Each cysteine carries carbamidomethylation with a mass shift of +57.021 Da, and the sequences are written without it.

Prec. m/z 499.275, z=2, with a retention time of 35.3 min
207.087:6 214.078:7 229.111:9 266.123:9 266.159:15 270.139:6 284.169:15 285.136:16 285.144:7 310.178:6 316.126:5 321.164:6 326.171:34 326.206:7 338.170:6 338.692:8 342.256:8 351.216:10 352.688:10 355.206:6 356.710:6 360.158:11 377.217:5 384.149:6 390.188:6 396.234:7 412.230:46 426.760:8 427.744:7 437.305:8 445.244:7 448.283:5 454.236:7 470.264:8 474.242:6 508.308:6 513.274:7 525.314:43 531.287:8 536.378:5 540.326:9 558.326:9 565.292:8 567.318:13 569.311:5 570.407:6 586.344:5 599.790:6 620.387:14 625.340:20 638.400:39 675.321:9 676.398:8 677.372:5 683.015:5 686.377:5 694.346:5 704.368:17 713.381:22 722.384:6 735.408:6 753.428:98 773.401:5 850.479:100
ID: FPDIIGAHK [99%]
Modifications: none
Theoretical neutral mass: 996.5393 Da
Source protein: Sorting nexin-9 (Snx9, Q91VH2)
Location: 503-511
Species: Mus musculus
Measured neutral mass: 996.535 Da
Matched peaks: y2 = 284.169, y3 = 355.206, y4 = 412.230, y5 = 525.314, y6 = 638.400, y7 = 753.428, y7^2+ = 377.217, y8 = 850.479, b3 = 360.158, y2-H2O = 266.159, y7-H2O = 735.408, b6-H2O = 625.340, int GAH = 266.123, int PDI = 326.171, int PDIIGA = 567.318

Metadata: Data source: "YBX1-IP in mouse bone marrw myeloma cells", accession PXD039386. organism=Mus musculus. The sample: material: bone marrow myeloma cells; treatment: immunoprecipitation with anti-YBX1 antibody; extract: YBX1 immunoprecipitate, in-gel trypsin digest. The protease here was trypsin. Which instrument and fragmentation? Q Exactive HF and CID.